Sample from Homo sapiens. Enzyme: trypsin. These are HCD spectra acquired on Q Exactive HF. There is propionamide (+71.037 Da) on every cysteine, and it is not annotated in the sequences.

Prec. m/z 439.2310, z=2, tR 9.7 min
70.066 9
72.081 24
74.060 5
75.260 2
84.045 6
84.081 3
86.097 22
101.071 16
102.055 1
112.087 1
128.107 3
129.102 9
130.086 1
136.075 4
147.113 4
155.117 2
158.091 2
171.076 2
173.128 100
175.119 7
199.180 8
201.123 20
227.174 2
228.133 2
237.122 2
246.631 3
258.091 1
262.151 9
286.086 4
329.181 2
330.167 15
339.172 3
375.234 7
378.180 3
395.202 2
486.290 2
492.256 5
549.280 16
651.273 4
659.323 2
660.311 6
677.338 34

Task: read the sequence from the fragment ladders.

The neutral mass calculated from the precursor m/z 439.2310 and charge 2+ is 876.447 Da.

Start at 19.018 (water plus a proton) and follow the y series from the C-terminus:
y1 175.119: +156.101 = R
y2 262.151: +87.032 = S
y3 375.234: +113.083 = L/I
y4 549.280: +174.046 = C(+71.04)
y5 677.338: +128.058 = Q
Whole peptide (MH+) minus the last y ion: 200.12 = a gap that fits L/I + S, or T + V (order open)

The b series is read from the N-terminus and starts from a proton (1.007):
b2 201.123: +200.116 = a gap that fits L/I + S, or T + V (order open)
b3 329.181: +128.058 = Q

Putting the steps together: (200.116 Da)QCLSR. This is not a full sequence. L = Leu or Ile.

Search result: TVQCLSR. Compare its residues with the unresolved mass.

- TV: calculated 200.116, observed 200.116
Peptide mass: 876.449 Da (calculated).

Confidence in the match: very strong, 99%
Marked peaks: a2 = 173.128, y5 = 677.338, Imm-V = 72.081, Imm-L/I = 86.097, b2 = 201.123, Imm-Q = 101.071, y4 = 549.280, y5-H2O^2+ = 330.167, y2 = 262.151, y3 = 375.234, y1 = 175.119, y5-NH3 = 660.311, Imm-Q-NH3 = 84.045, a1 = 74.060, y5^2+ = 339.172, y5-H2O = 659.323, b3 = 329.181, internal VQ = 228.133, y1-NH3 = 158.091, Imm-R-NH3 = 112.087